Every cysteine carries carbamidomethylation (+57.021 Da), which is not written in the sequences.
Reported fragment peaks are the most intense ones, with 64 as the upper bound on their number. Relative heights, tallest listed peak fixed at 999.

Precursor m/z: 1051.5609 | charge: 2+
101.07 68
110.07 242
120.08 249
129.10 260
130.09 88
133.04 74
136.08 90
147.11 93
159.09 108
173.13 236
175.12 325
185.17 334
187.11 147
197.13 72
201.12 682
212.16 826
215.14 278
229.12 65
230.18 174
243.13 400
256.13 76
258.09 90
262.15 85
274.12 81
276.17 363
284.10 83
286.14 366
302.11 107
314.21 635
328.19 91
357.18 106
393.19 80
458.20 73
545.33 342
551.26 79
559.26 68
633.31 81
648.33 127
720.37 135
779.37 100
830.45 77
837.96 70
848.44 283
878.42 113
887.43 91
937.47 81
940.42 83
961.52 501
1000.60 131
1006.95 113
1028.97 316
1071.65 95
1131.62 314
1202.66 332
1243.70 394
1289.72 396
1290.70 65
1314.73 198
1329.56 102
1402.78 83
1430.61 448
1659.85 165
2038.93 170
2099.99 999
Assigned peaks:
ion	m/z
internal LLS	314.21
y9	961.52
b2	243.13
y13	1289.72
y2	276.17
y12	1202.66
y1	175.12
y11	1131.62
y8	848.44
a2	215.14
y16	1659.85
y6	648.33
y14	1402.78
y16^2+	830.45
imm C(cam)	133.04
internal LSPC	458.20
Rank 1: ELLSPCLSAAVLSIAVSDTR
Estimated confidence: high, 99%
PTMs: only the fixed ones
Chemical formula: C90H156N24O31S
Matched intensity: 33%
Cleavages seen: 11 of 19
Protein match: Uncharacterized protein (Tb10.70.4960, Q38BX5)
Protein positions: 198-217
Observed mass: 2101.107 Da
Order taken from the database: E1-L2, L3-S4, P5-C6, A10-V11, S13-I14, A15-D18

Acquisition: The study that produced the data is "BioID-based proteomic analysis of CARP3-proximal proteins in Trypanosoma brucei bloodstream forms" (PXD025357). Sample origin: Trypanosoma brucei. Conditions of this sample: material: cells; time: bloodstream form. Enzyme: trypsin. Measured on Q Exactive. Peaks come from MaxQuant's processed lists, in which most multiply charged fragments are given as 1+.